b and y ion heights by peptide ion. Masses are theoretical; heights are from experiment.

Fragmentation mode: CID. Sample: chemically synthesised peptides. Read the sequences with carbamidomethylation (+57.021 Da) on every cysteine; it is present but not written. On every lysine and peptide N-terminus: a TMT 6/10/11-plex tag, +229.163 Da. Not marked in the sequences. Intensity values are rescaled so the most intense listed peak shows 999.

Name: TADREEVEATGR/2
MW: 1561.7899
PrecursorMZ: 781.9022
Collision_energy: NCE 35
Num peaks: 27
232.140 36 y2
316.672 36 y6²⁺
331.218 54 b1
333.188 36 y3
402.255 54 b2
404.225 428 y4
445.714 107 y8²⁺
466.238 54 b6²⁺
515.772 196 b7²⁺
517.282 999 b3
523.765 767 y9²⁺
580.293 161 b8²⁺
581.278 161 y10²⁺
615.812 125 b9²⁺
632.336 285 y6
666.336 321 b10²⁺
673.383 250 b4
694.846 571 b11²⁺
761.379 660 y7
802.426 214 b5
890.421 357 y8
931.468 214 b6
1030.537 125 b7
1046.522 303 y9
1159.579 464 b8
1230.616 125 b9
1388.686 178 b11

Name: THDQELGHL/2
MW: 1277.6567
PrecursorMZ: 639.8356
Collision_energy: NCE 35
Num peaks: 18
269.161 80 y2
326.182 100 y3
331.218 10 b1
348.687 20 y6²⁺
420.706 70 b5²⁺
439.266 70 y4
468.277 30 b2
477.248 40 b6²⁺
505.759 70 b7²⁺
568.309 30 y5
574.288 999 b8²⁺
583.304 829 b3
696.367 100 y6
711.362 40 b4
840.405 190 b5
948.453 10 y8
953.489 230 b6
1010.510 320 b7

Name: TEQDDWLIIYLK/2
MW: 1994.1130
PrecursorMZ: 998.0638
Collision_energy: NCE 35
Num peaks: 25
331.218 50 b1
376.276 280 y1
460.260 120 b2
489.360 200 y2
588.319 60 b3
589.381 20 y7²⁺
652.423 569 y3
703.346 500 b4
704.408 100 y9²⁺
765.507 500 y4
768.437 10 y10²⁺
818.373 999 b5
878.591 280 y5
991.675 30 y6
1004.452 200 b6
1117.536 460 b7
1177.755 639 y7
1230.620 460 b8
1292.782 340 y8
1343.704 370 b9
1407.808 60 y9
1506.768 140 b10
1535.867 70 y10
1619.852 90 b11
1664.910 40 y11

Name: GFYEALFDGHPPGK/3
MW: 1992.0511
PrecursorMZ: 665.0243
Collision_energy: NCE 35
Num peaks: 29
265.679 70 y3²⁺
314.205 300 y4²⁺
376.276 80 y1
382.734 10 y5²⁺
411.245 70 y6²⁺
433.297 100 y2
434.260 30 b2
468.759 10 y7²⁺
530.350 270 y3
542.293 30 y8²⁺
597.323 20 b3
598.835 20 y9²⁺
627.403 999 y4
634.353 50 y10²⁺
683.835 320 b10²⁺
726.366 70 b4
732.361 70 b11²⁺
764.462 10 y5
780.406 20 y12²⁺
780.888 20 b12²⁺
797.403 90 b5
809.399 60 b13²⁺
853.941 10 y13²⁺
910.487 140 b6
936.510 10 y7
1057.556 50 b7
1172.583 170 b8
1229.604 220 b9
1366.663 70 b10